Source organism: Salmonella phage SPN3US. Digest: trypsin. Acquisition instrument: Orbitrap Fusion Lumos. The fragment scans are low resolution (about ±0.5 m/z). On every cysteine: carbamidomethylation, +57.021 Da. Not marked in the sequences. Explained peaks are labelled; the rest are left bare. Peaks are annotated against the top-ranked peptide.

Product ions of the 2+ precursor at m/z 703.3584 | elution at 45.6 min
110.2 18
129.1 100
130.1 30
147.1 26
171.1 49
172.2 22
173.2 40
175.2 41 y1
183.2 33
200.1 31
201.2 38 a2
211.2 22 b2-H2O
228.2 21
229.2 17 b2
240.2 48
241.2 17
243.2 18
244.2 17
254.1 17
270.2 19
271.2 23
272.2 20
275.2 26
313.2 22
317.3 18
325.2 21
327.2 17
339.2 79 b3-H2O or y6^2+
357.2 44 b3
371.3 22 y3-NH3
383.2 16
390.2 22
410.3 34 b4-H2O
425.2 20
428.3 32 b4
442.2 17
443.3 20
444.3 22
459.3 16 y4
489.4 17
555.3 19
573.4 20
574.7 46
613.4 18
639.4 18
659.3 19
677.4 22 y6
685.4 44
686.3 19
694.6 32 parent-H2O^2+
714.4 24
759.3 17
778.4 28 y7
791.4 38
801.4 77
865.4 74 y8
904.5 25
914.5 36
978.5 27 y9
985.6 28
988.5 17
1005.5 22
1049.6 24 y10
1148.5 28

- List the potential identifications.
  EVQALSTAM(+15.99)ANVR [0.99]

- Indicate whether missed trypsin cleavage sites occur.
  There are none.

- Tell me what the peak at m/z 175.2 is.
  The identity of the m/z 175.2 peak is y1: the last residue (R), charge 1+.

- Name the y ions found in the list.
  y1, y4, y6, y7, y8, y9 and y10.

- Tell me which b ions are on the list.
  b2, b3 and b4.